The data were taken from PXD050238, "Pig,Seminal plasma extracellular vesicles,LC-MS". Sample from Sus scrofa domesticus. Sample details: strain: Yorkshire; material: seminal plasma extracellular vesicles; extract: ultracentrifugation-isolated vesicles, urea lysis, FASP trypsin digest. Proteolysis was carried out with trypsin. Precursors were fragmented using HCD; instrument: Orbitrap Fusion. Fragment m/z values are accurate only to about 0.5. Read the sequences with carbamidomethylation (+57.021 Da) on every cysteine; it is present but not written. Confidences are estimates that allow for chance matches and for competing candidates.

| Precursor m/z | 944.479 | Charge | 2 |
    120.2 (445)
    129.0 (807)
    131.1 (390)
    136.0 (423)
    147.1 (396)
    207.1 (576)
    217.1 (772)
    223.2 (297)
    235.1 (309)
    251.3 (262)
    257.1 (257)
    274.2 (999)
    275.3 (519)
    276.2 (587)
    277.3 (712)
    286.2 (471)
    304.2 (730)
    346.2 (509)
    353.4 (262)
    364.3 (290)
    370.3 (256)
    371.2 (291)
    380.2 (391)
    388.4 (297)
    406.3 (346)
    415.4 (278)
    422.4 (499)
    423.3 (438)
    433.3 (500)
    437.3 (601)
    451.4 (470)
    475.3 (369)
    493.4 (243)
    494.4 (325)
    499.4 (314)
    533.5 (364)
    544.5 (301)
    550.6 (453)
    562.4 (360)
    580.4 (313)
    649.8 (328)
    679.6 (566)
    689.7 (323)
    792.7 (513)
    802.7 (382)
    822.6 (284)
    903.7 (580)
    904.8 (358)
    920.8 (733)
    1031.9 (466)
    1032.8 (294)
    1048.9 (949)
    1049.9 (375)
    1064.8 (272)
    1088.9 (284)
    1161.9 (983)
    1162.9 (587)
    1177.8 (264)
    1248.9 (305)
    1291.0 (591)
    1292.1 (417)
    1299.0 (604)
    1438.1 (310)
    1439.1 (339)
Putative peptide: FSSEFELQQLEQFKK
Reliability: 99%
Modifications: none | Share of listed intensity explained: 29% | Backbone bonds with an ion: 9 of 14 | Observed mass: 1886.943 Da
Interpreted peaks: 422.4 -> y3 +FKK, 550.6 -> y4 +Q, 679.6 -> y5 +E, 792.7 -> y6 +L, 920.8 -> y7 +Q, 1048.9 -> y8 +Q, 1161.9 -> y9 +L, 1291.0 -> y10 +E, 1438.1 -> y11 +F, 451.4 -> b4, 580.4 -> b5-H2O, 822.6 -> b7-H2O, 1049.9 -> y8 isotope, 1162.9 -> y9 isotope, 1292.1 -> y10 isotope, 1439.1 -> y11 isotope